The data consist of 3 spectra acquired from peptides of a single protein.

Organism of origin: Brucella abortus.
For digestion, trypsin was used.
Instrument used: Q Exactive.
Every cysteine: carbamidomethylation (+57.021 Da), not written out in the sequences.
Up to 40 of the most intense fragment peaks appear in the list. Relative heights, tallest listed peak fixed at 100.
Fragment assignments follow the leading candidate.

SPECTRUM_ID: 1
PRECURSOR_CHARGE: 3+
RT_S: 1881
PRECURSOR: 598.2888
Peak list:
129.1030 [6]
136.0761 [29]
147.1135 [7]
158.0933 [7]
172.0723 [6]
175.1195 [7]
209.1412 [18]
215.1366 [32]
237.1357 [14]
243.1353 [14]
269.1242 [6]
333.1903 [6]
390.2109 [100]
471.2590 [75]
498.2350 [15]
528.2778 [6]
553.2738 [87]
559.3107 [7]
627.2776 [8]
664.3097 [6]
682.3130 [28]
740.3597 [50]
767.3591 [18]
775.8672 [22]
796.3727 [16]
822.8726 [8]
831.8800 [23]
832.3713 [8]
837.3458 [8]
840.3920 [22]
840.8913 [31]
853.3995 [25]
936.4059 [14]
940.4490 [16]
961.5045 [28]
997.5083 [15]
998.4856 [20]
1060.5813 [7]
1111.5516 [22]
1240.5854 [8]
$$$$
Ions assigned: {"175.12": "y1", "333.19": "y3", "390.21": "y4", "553.27": "y5", "682.31": "y6", "796.37": "y7", "775.87": "y14++", "840.39": "y15++", "243.14": "b2", "528.28": "b4", "740.36": "b6", "997.51": "b9", "1111.55": "b10", "1240.59": "b11", "158.09": "y1-NH3", "664.31": "y6-H2O", "767.36": "y14-NH3++", "831.88": "y15-NH3++", "215.14": "a2", "172.07": "int(GN)", "498.24": "int(ERPD)", "136.08": "imm Y", "840.89": "y15++ M+1"}
Proposed peptides:
- IEERPDLSGNEYGTGR - confident

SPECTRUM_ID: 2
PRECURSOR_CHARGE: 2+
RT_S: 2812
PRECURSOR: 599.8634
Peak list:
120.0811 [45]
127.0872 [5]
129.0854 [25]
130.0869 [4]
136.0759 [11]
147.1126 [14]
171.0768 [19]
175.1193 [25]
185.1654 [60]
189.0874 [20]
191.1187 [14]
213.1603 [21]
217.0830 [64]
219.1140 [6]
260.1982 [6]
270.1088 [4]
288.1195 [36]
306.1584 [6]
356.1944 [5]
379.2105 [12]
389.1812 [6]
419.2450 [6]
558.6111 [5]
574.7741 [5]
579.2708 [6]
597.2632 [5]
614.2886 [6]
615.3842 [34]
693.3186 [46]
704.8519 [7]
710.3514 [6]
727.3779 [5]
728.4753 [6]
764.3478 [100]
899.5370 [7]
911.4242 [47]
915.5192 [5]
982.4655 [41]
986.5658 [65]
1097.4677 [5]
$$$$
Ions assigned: {"147.11": "y1", "260.20": "y2", "615.38": "y6", "728.48": "y7", "899.54": "y9", "986.57": "y10", "213.16": "b2", "130.09": "y1-NH3", "185.17": "a2", "356.19": "int(IGNA)"}
Proposed peptides:
- VLSGNIGNAIIK - confident
Probable second peptide in the scan: TDAFANCLMR/2 at m/z 599.77, with y1 175.12, b2 217.08, b3 288.12, y2 306.16, y3 419.25, y5 693.32, y7 911.42, y8 982.47

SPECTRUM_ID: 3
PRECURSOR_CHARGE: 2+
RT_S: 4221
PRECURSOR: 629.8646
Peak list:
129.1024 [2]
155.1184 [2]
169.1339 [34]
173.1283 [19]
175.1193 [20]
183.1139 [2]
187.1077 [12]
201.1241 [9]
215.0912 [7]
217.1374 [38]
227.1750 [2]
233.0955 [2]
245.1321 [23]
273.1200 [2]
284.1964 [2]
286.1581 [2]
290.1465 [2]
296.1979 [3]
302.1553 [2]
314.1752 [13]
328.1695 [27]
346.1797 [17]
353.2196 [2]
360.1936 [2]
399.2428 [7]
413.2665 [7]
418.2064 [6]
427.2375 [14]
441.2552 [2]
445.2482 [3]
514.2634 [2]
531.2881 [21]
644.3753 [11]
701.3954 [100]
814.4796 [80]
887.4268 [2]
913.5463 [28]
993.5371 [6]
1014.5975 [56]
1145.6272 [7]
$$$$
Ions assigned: {"175.12": "y1", "290.15": "y2", "418.21": "y3", "531.29": "y4", "644.38": "y5", "701.40": "y6", "814.48": "y7", "913.55": "y8", "1014.60": "y9", "1145.63": "y10", "245.13": "b2", "346.18": "b3", "445.25": "b4", "273.12": "y2-NH3", "514.26": "y4-NH3", "314.18": "y5-NH3++", "328.17": "b3-H2O", "427.24": "b4-H2O", "217.14": "a2", "173.13": "int(TV-CO)", "183.11": "int(TV-H2O)", "201.12": "int(TV)", "227.18": "int(IL)", "233.10": "int(MT)", "284.20": "int(LGI)"}
Proposed peptides:
- LMTVLGILQDR - confident

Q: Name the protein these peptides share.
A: Phosphogluconate dehydratase (edd, Q578Q9).

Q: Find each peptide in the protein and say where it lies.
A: VLSGNIGNAIIK (428-439), LMTVLGILQDR (496-506), IEERPDLSGNEYGTGR (572-587).

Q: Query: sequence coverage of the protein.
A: 39 of the 607 residues, or 6%.